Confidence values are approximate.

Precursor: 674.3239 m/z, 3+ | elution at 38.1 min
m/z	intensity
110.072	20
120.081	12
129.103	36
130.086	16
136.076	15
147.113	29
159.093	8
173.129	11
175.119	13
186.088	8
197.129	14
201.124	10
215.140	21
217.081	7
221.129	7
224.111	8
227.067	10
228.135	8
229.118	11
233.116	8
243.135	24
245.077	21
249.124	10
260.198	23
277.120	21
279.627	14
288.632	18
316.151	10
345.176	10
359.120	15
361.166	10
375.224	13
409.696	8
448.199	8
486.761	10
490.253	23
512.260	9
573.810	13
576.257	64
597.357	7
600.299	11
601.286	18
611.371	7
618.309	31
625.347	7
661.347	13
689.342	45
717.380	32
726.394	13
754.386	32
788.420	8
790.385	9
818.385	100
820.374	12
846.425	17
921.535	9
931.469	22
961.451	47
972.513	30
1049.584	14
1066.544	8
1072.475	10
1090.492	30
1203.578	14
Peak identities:
818.385 b7
576.257 b5
961.451 y8
689.342 b6
129.103 y1-18
754.386 b7-64
717.380 y6
618.309 y5
1090.492 y9
147.113 y1
243.135 LE internal
260.198 y2
490.253 y4
931.469 b8
215.140 LE-28 internal
245.077 ED internal
601.286 y5-17
288.632 b5^2+
846.425 y7
130.086 y1-17
359.120 QDD internal
279.627 b5-18^2+
1203.578 y10
375.224 y3
661.347 a6
229.118 EV internal
600.299 y5-18
227.067 ED-18 internal
361.166 b3
345.176 b6^2+
1072.475 y9-18
201.124 EV-28 internal
790.385 a7
512.260 b5-64
409.696 b7^2+
228.135 VQ internal
448.199 b4
217.081 ED-28 internal
625.347 b6-64
Call: RGM(ox)SQLELEDEVQDDLK (0.99)
Molecular formula: C82H137N23O34S | Error: +3.9 ppm | Backbone bonds with an ion: 14 of 16 | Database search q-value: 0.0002 | Residues the ladder does not order: R1-M3

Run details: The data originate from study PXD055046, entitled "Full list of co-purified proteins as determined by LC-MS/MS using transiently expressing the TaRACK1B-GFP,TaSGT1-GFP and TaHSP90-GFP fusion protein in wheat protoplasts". The sample originates from Triticum aestivum. The proteins had been digested by trypsin. These are HCD spectra.